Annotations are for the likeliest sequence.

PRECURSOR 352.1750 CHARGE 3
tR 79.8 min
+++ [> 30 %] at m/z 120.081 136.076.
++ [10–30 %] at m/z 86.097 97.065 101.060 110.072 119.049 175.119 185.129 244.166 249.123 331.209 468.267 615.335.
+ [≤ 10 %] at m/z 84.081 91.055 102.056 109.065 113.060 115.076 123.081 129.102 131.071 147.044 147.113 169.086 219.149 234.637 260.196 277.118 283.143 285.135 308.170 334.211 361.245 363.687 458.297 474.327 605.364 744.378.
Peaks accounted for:
ion	m/z
Imm-E	102.056
Imm-H	110.072
Imm-F	120.081
Imm-Y	136.076
y1	175.119
y4++	234.637
int(FE-CO)	249.123
int(FE)	277.118
a2	283.143
int(FH)	285.135
y5++	308.170
y3	331.209
y6-H2O++	363.687
y4	468.267
y5	615.335
y6	744.378
Putative IDs:
- YFEFHGVR	firm
Mods: none
Formula: C51H67N13O12
Protein: Sulfotransferase 4A1 (Sult4a1, P63046)
Protein's organism: Mus musculus
Residues the ladder does not order: Y1-F2, G6-V7

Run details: Species sampled: Mus musculus. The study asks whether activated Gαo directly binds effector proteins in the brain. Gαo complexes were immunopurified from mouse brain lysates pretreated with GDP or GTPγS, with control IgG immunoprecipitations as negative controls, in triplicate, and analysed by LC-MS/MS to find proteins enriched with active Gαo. The sample: material: whole brain lysate immunoprecipitate; treatment: anti-Gαo IP, GTPγS; dose: 100 µM nucleotide; extract: gel plug in-gel tryptic digest. Proteolysis: trypsin. Spectra were acquired by HCD fragmentation; the instrument was Q Exactive Plus.